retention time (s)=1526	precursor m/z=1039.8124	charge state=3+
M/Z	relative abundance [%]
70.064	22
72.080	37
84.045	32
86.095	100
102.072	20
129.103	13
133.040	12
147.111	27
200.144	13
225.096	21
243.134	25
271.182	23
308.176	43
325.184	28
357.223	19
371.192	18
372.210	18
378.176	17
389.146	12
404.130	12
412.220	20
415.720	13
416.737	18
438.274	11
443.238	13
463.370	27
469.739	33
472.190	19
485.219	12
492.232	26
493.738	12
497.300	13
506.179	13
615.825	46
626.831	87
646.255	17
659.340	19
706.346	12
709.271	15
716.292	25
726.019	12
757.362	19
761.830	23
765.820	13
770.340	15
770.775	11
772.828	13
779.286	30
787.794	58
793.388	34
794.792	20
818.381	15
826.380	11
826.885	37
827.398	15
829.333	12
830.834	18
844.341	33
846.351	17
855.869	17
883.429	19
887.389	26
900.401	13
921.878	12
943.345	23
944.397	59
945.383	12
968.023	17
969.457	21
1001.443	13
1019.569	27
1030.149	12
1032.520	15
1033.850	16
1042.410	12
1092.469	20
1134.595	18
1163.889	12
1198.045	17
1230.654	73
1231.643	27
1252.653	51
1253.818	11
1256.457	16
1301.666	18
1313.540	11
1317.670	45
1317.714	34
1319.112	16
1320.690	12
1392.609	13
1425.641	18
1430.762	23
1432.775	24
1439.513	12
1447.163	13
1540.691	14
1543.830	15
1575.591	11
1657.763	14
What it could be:
  SHSENLC(cam)DVDC(cam)QELLSPNLLSTINC(cam)AK, 99%
Modifications: carbamidomethylation on C7, carbamidomethylation on C11 and carbamidomethylation on C25; Chemical formula: C127H209N37O48S3; Calculated monoisotopic mass: 3116.4213 Da; Precursor mass error: -1.9 ppm; Intensity explained: 41%; Protein's organism: Equus caballus; Stretches of unproven order: S1-H2, S3-D8, D10-E13, P17-N18, T22-I23, C25-A26
Peak labels: 147.111 is y1, 378.176 is y3, 492.232 is y4, 706.346 is y6, 793.388 is y7, 1019.569 is y9, 1230.654 is y11, 615.825 is y11^2, 1317.670 is y12, 659.340 is y12^2, 1430.762 is y13, 1543.830 is y14, 1447.163 is y25^2, 225.096 is b2, 943.345 is b8, 472.190 is b8^2, 1042.410 is b9, 787.794 is b13^2, 844.341 is b14^2, 944.397 is b16^2, 129.103 is y1-H2O, 779.286 is b13-NH3^2, 1198.045 is b21-NH3^2, 325.184 is int(PNL), 371.192 is int(QEL), 389.146 is int(LC(cam)D), 70.064 is Imm-P, 72.080 is Imm-V, 84.045 is Imm-E-H2O, 86.095 is Imm-L/I

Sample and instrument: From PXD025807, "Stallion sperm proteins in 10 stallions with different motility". The sample was obtained from Equus caballus. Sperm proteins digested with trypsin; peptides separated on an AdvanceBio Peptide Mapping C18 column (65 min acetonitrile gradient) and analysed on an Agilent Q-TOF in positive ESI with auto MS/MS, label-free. The sample: material: spermatozoa; method: reversed-phase UHPLC, positive ESI, Q-TOF, auto MS/MS, label-free. Proteins were digested with trypsin. Fragmentation mode: CID.